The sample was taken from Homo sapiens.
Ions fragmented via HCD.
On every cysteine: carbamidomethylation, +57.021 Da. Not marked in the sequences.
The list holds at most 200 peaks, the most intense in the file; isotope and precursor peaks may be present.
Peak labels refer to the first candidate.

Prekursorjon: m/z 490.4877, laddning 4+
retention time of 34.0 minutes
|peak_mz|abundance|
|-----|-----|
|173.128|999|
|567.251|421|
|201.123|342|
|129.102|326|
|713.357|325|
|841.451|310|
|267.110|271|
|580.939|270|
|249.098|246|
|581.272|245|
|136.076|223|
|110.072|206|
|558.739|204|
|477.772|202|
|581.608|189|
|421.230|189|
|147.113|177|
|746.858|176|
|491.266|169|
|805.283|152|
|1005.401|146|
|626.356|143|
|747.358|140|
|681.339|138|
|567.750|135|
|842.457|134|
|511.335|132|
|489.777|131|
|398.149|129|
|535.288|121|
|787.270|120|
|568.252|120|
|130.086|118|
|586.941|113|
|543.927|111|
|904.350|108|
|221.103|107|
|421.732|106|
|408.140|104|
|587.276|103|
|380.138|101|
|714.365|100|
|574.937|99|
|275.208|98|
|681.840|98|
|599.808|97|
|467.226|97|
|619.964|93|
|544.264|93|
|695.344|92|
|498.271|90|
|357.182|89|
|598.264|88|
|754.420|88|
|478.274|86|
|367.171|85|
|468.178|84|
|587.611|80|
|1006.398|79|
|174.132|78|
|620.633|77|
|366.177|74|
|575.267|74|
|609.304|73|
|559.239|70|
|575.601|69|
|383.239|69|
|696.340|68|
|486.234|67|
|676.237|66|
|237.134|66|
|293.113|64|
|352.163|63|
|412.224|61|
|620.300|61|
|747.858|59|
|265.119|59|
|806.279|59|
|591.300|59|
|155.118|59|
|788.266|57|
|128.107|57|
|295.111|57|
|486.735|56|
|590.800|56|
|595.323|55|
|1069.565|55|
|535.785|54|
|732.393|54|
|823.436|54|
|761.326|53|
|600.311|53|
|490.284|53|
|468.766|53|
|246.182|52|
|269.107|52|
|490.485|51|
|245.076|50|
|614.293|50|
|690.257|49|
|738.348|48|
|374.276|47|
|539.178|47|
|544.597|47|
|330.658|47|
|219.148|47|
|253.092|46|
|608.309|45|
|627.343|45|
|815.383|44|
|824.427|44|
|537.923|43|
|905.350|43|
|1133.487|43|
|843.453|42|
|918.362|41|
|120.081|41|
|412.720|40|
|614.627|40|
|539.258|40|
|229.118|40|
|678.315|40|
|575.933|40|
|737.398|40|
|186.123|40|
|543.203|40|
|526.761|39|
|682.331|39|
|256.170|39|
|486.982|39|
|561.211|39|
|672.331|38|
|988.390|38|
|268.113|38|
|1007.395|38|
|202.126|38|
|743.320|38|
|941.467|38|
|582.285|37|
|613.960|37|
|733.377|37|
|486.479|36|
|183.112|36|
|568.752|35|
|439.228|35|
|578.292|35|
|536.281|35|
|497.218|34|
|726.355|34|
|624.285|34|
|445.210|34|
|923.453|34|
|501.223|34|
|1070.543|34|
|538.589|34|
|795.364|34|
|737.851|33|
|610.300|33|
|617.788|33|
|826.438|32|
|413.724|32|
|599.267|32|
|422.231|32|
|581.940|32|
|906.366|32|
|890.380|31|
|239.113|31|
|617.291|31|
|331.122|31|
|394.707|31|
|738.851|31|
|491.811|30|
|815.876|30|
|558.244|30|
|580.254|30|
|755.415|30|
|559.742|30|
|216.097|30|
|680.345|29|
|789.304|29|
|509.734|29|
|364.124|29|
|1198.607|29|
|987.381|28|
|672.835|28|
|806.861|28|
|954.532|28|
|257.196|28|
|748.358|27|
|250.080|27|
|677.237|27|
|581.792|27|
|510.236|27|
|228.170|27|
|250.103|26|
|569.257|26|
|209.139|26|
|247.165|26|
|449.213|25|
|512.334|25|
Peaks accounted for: 147.113 [y1 +K]; 275.208 [y2 +K]; 374.276 [y3 +V]; 511.335 [y4 +H]; 256.170 [y4^2]; 626.356 [y5 +D]; 754.420 [y6 +Q]; 841.451 [y7 +S]; 421.230 [y7^2]; 954.532 [y8 +I]; 477.772 [y8^2]; 1069.565 [y9 +D]; 535.288 [y9^2]; 1198.607 [y10 +E]; 599.808 [y10^2]; 681.339 [y11^2 +Y]; 746.858 [y12^2 +M]; 815.383 [y13^2 +H]; 543.927 [y13^3]; 586.941 [y14^3 +E]; 619.964 [y15^3 +V]; 201.123 [b2 +TV]; 467.226 [b4 +EH]; 598.264 [b5 +M]; 761.326 [b6 +Y]; 1005.401 [b8 +ED]; 129.102 [y1-18]; 130.086 [y1-17]; 257.196 [y2-18]; 737.398 [y6-17]; 823.436 [y7-18]; 824.427 [y7-17]; 412.224 [y7-18^2]; 412.720 [y7-17^2]; 468.766 [y8-18^2]; 590.800 [y10-18^2]; 672.331 [y11-18^2]; 737.851 [y12-18^2]; 738.348 [y12-17^2]; 183.112 [b2-18]; 449.213 [b4-18]; 580.254 [b5-18]; 743.320 [b6-18]; 987.381 [b8-18]; 173.128 [a2]; 439.228 [a4]; 486.234 [prec-17^4]; 490.485 [prec^4]; 209.139 [internal HV-28]; 216.097 [internal SQ]; 228.170 [internal VK]; 229.118 [internal VE]; 237.134 [internal HV]; 239.113 [internal EH-28]; 245.076 [internal ED]; 249.098 [internal EH-18]; 253.092 [internal DH]; 265.119 [internal YE-28]; 267.110 [internal EH]; 269.107 [internal HM]; 293.113 [internal YE]; 295.111 [internal MY]; 331.122 [internal SQD]; 352.163 [internal DHV]; 366.177 [internal VEH]; 380.138 [internal EHM-18]; 398.149 [internal EHM]; 408.140 [internal YED]; 497.218 [internal VEHM]; 539.178 [internal MYED]; 561.211 [internal EHMY]; 110.072 [immonium H]; 136.076 [immonium Y]; 174.132 [a2 iso1]; 202.126 [b2 iso1]; 250.103 [internal EH-18 iso1]; 268.113 [internal EH iso1]; 421.732 [y7^2 iso1]; 422.231 [y7^2 iso2]; 478.274 [y8^2 iso1]; 512.334 [y4 iso1]; 535.785 [y9^2 iso1]; 544.264 [y13^3 iso1]; 544.597 [y13^3 iso2]; 587.276 [y14^3 iso1]; 587.611 [y14^3 iso2]; 591.300 [y10-18^2 iso1]; 599.267 [b5 iso1]; 600.311 [y10^2 iso1]; 620.300 [y15^3 iso1]; 620.633 [y15^3 iso2]; 672.835 [y11-18^2 iso1]; 681.840 [y11^2 iso1]; 738.851 [y12-17^2 iso1]; 747.358 [y12^2 iso1]; 747.858 [y12^2 iso2]; 748.358 [y12^2 iso3]; 842.457 [y7 iso1]; 843.453 [y7 iso2]; 1006.398 [b8 iso1]; 1007.395 [b8 iso2]
Shortlist:
- TVEHMYEDISQDHVKK (0.99)
Modifications: none; Theoretical neutral mass: 1957.9204 Da; Error: +0.7 ppm; Matched intensity: 59%; Bond coverage: 15 of 15; Observed mass: 1957.922 Da; Residues whose order the peaks leave open: none